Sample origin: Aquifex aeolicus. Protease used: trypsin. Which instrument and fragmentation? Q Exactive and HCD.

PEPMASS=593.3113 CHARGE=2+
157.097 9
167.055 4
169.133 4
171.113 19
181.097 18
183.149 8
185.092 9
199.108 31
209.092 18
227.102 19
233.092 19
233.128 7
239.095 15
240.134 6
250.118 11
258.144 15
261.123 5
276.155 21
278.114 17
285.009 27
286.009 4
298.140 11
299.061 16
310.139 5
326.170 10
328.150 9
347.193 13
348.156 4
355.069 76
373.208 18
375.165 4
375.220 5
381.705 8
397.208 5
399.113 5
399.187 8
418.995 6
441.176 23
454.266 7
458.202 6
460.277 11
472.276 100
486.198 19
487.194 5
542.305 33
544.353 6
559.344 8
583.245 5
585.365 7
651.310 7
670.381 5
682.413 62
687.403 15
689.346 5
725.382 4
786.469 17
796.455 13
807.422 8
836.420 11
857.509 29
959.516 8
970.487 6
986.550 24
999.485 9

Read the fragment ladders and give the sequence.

The precursor sits at m/z 593.3113 with charge 2+, so the neutral mass is 1184.608 Da.

In the y series, reading runs from the C-terminus and begins at water plus a proton (19.018):
y2 276.155: +257.137 = perhaps E + K, or R + T (order unknown)
y3 375.220: +99.065 = V
y4 472.276: +97.056 = P
y5 585.365: +113.089 = L/I
y6 682.413: +97.048 = P
y7 796.455: +114.042 = N
y8 959.516: +163.061 = Y
From: last y ion; to: whole peptide (MH+); difference: 226.10 = perhaps E + P (order unknown)

Together the steps give [gap 226.10]YNPLPV[gap 257.137], with each open stretch written as its mass. Any L could be I.

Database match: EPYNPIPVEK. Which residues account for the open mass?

The gap of 226.10 is EP, calculated 226.095.
The gap of 257.137 is EK, calculated 257.138.
Calculated mass 1184.608 Da; observed 1184.608 Da.

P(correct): 0.99
Peak assignments: [(472.276, "y4"), (682.413, "y6"), (199.108, "a2"), (276.155, "y2"), (227.102, "b2"), (486.198, "b4-H2O"), (209.092, "b2-H2O"), (258.144, "y2-H2O"), (796.455, "y7"), (326.170, "int. PVE"), (959.516, "y8"), (454.266, "y4-H2O"), (585.365, "y5"), (583.245, "b5-H2O"), (375.220, "y3"), (375.165, "int. PYN")]